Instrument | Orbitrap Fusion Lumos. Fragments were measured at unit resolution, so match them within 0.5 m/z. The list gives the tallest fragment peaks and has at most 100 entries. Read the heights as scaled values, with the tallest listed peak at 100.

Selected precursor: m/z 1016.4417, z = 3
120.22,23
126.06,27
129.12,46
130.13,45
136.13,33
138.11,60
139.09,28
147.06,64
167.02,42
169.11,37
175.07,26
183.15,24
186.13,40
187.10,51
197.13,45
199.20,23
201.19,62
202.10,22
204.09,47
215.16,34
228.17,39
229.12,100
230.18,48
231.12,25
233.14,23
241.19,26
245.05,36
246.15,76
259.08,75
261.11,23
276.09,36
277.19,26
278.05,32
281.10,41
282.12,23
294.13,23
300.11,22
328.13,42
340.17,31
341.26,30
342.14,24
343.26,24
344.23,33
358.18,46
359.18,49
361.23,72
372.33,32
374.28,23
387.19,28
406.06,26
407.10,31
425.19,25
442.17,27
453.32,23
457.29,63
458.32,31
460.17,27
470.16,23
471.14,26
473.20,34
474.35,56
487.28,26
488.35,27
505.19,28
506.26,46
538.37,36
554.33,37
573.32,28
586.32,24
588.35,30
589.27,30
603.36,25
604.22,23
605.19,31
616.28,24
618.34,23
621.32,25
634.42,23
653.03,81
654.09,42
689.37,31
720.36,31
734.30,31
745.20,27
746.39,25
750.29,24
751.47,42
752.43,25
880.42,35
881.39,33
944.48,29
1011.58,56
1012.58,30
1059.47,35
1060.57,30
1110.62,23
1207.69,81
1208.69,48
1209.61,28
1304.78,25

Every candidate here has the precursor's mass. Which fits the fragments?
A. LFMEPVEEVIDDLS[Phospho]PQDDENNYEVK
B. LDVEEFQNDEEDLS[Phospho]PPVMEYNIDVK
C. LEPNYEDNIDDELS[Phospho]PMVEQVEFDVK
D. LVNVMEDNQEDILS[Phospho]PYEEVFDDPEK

Candidate B. b and y ions matched in the spectrum: 5 for A, 18 for B, 5 for C and 11 for D.

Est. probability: 0.99
Peak labels:
F immonium: 120.22
y1-H2O: 129.12
Y immonium: 136.13
y1: 147.06
a2: 201.19
y2-H2O: 228.17
b2: 229.12
y2: 246.15
b3: 328.13
y3: 361.23
b4: 457.29
y4: 474.35
b8++: 488.35
b5: 586.32
y5: 588.35
y11++: 653.03
y6: 751.47
y6 13C: 752.43
y7: 880.42
y8: 1011.58
y8 13C: 1012.58
y9: 1110.62
y10: 1207.69
y10 13C: 1208.69
y11: 1304.78